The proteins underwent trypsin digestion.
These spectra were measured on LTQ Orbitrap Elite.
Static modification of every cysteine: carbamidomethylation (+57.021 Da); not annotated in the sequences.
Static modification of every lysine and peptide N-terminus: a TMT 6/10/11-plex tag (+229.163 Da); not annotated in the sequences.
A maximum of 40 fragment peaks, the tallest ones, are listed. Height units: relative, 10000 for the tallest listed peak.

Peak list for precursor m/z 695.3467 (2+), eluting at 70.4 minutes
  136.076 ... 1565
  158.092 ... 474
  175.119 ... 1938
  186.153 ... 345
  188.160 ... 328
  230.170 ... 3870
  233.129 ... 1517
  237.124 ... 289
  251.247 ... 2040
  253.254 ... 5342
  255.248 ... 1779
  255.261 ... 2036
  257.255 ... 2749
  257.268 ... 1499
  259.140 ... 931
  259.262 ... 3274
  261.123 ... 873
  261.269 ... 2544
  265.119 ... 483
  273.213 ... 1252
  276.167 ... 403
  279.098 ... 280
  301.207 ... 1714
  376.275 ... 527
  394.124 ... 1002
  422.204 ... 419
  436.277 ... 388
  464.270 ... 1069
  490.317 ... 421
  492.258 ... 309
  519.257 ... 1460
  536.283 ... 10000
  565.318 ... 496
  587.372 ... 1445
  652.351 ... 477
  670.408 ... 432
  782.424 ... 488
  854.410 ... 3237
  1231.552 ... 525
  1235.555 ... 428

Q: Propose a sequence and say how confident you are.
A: AYTSSDPYTR
Est. probability: 99%
Lower-ranked matches: none in contention

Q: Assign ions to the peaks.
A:
536.283  y4
230.170  whole tag
854.410  b6
175.119  y1
301.207  b1
136.076  Imm-Y
233.129  int PY-CO
519.257  y4-NH3
273.213  a1
464.270  b2
259.140  y2-NH3
261.123  int PY
565.318  b3
265.119  int YT
652.351  b4
158.092  y1-NH3
422.204  y3-NH3
276.167  y2
436.277  a2
237.124  int YT-CO